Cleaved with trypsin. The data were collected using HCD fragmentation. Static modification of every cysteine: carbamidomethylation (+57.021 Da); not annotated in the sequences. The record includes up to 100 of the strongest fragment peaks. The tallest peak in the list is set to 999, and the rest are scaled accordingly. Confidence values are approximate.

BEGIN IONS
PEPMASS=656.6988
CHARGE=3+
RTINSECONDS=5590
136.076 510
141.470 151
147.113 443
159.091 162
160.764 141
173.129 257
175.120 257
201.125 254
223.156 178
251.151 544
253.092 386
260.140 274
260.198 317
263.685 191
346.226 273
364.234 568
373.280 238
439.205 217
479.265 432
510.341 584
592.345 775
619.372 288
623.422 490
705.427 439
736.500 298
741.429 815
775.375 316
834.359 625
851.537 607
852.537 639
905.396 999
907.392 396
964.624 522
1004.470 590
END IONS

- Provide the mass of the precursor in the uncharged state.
  1967.075 Da. Working: subtract the proton mass 1.00728 from the m/z, then multiply by 3.

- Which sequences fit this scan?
  * MVHDFGFAVLDILHLLK (prob. 99%)

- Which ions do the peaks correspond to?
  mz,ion
147.113,y1+
260.198,y2+
373.280,y3+
510.341,y4+
623.422,y5+
736.500,y6+
851.537,y7+
964.624,y8+
834.359,b7+
905.396,b8+
1004.470,b9+
223.156,internal LH-CO
251.151,internal LH
253.092,internal HD
364.234,internal ILH
479.265,internal DILH
852.537,y7+ isotope

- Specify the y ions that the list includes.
  y1, y2, y3, y4, y5, y6, y7 and y8.

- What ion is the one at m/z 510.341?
  Ion: y4+. m/z: 510.341. Corresponds to the last 4 residues (HLLK), charge 1+.

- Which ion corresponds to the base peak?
  The peak at m/z 905.396 comes from b8+, that is, the first 8 residues (MVHDFGFA), charge 1+.